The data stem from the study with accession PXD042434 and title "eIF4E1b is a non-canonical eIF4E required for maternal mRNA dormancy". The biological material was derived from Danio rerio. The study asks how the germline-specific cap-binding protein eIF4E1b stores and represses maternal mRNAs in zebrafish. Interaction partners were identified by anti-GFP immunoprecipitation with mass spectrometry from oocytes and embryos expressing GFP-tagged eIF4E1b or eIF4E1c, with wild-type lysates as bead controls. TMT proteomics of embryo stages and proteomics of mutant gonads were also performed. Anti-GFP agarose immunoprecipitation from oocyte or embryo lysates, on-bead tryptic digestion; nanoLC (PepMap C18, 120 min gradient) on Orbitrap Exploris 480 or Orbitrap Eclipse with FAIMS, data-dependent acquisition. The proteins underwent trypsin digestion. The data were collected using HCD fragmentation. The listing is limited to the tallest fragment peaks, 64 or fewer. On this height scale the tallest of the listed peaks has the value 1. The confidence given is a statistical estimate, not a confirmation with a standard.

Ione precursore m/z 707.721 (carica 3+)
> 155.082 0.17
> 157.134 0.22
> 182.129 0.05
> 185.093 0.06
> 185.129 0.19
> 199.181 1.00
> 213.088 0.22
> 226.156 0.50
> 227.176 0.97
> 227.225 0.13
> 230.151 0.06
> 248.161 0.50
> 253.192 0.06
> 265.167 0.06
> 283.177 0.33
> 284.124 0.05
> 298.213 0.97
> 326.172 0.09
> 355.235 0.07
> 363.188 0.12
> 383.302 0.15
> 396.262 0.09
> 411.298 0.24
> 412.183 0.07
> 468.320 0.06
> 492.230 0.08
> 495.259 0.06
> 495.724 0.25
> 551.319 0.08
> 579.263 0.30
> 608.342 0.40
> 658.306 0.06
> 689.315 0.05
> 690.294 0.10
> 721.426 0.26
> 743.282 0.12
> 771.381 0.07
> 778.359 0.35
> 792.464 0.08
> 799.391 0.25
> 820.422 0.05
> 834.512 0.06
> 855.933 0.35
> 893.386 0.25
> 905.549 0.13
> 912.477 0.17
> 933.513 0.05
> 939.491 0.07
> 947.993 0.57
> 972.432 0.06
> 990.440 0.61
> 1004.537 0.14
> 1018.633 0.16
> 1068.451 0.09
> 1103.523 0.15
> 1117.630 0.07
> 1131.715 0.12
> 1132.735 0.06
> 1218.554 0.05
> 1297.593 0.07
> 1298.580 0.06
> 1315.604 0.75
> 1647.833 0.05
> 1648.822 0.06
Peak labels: 248.161 y2, 363.188 y3, 492.230 y4, 579.263 y5, 778.359 y7, 893.386 y8, 990.440 y9, 495.724 y9++, 1103.523 y10, 1218.554 y11, 1315.604 y12, 658.306 y12++, 799.391 y15++, 855.933 y16++, 912.477 y17++, 947.993 y18++, 1004.537 y19++, 227.176 b2, 298.213 b3, 411.298 b4, 1018.633 b10, 1131.715 b11, 230.151 y2-H2O, 689.315 y6-H2O, 690.294 y6-NH3, 972.432 y9-H2O, 1297.593 y12-H2O, 1298.580 y12-NH3, 199.181 a2, 383.302 a4, 155.082 int. GP, 157.134 int. LA-CO, 185.093 int. PD-CO, 185.129 int. LA, 213.088 int. PD, 226.156 int. PK, 283.177 int. GPK, 284.124 int. PDA, 326.172 int. PDL, 355.235 int. AILG, 396.262 int. LGPK, 412.183 int. PDAQ, 551.319 int. PKPDL
ID: ILAILGPKPDLPDAQSEDTK, 99%
Mods: none | Molecular formula: C94H157N23O32 | Calculated monoisotopic mass: 2120.1365 Da | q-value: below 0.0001 | Organism: Danio rerio | Neutral mass: 2120.141 Da | Order not fixed by the main ion series: G6-K8, A14-Q15, T19-K20